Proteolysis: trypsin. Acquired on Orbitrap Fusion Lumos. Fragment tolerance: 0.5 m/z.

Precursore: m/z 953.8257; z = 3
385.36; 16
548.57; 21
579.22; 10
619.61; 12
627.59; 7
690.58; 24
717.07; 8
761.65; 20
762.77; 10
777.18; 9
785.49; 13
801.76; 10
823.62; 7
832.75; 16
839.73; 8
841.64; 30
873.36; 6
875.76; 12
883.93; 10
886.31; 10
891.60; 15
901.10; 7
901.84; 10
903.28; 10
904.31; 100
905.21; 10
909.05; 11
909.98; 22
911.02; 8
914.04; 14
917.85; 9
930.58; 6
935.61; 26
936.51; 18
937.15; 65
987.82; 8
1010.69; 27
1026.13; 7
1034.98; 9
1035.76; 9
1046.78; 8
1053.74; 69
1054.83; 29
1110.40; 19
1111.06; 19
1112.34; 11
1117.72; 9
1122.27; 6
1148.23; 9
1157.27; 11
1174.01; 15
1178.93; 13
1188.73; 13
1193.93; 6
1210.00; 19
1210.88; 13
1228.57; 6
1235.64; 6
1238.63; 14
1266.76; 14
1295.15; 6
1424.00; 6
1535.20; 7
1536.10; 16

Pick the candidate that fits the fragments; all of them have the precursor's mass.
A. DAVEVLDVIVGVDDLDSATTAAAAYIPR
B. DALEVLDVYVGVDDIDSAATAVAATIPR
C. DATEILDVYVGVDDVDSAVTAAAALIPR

Candidate A. The b and y ions that match come to 16 for A, 3 for B and 3 for C.

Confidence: 99%
Identified fragments: y3+ = 385.36 | y4+ = 548.57 | y5+ = 619.61 | y6+ = 690.58 | y7+ = 761.65 | y8+ = 832.75 | y10+ = 1034.98 | y15+ = 1536.10 | y17++ = 875.76 | y18++ = 904.31 | y23++ = 1174.01 | b6+ = 627.59 | b8+ = 841.64 | b10+ = 1053.74 | b12+ = 1210.00 | b15++ = 777.18 | b26++ = 1295.15 | b8-H2O+ = 823.62 | b23-H2O++ = 1112.34 | y7+ 13C = 762.77 | b10+ 13C = 1054.83 | b12+ 13C = 1210.88